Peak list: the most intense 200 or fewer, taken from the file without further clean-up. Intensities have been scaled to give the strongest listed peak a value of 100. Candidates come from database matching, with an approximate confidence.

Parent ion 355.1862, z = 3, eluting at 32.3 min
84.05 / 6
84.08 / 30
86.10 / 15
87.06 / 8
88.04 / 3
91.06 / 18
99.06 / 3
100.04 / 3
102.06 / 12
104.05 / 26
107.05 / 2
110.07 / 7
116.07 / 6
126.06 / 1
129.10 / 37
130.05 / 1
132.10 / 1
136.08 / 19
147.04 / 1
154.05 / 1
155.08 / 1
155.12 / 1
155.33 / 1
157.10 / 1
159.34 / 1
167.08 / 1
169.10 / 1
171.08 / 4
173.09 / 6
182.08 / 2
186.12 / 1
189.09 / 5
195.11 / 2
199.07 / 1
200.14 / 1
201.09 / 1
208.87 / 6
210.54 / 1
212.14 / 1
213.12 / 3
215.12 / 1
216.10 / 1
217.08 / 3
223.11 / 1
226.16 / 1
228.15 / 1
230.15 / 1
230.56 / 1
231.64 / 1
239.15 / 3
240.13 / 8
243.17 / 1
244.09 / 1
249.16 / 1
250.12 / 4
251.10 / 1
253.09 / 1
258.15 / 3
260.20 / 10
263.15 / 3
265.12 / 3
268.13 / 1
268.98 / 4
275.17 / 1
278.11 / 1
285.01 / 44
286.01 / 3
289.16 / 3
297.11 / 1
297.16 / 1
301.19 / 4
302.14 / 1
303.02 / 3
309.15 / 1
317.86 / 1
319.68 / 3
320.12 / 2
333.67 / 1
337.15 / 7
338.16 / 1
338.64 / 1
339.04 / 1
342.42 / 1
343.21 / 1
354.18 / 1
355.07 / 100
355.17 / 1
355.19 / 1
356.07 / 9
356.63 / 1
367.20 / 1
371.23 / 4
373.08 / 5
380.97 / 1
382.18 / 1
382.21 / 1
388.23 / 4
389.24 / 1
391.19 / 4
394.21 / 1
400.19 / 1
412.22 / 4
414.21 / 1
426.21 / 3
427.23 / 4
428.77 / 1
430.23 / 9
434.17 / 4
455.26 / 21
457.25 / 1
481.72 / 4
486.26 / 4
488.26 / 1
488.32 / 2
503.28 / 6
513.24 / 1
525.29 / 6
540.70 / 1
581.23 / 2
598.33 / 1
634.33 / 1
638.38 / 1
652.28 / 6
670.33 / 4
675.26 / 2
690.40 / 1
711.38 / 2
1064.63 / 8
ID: KTAEMNEKL [confident, 99%]
PTMs: none
Formula: C44H78N12O16S
Calculated monoisotopic mass: 1062.5379 Da
Precursor mass error: -1.1 ppm
Explained intensity: 24%
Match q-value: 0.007
From protein: SWI/SNF-related matrix-associated actin-dependent regulator of chromatin subfamily A member 5 (SMARCA5, O60264)
Position in protein: 684-692
Species: Homo sapiens
Neutral mass: 1062.537 Da
Residues whose order the peaks leave open: K1-T2
Annotated peaks:
- 84.05: Imm-E-18
- 84.08: Imm-K-17
- 86.10: Imm-L/I
- 87.06: Imm-N
- 102.06: Imm-E
- 104.05: Imm-M
- 132.10: y1
- 212.14: b2-18
- 213.12: b2-17
- 230.15: b2
- 243.17: y2-17
- 260.20: y2
- 301.19: b3
- 309.15: y5-17^2+
- 338.16: b6^2+
- 371.23: y3-18
- 412.22: b4-18
- 430.23: b4
- 486.26: y4-17
- 503.28: y4
- 634.33: y5

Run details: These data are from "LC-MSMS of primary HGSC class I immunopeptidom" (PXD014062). The sample originates from Homo sapiens. Recorded for this sample: material: ovarian tumor tissue; clinical group: high-grade serous ovarian carcinoma; extract: MHC class I immunoprecipitated peptides (W6/32). Digestion enzyme: none used. Instrument = Q Exactive HF.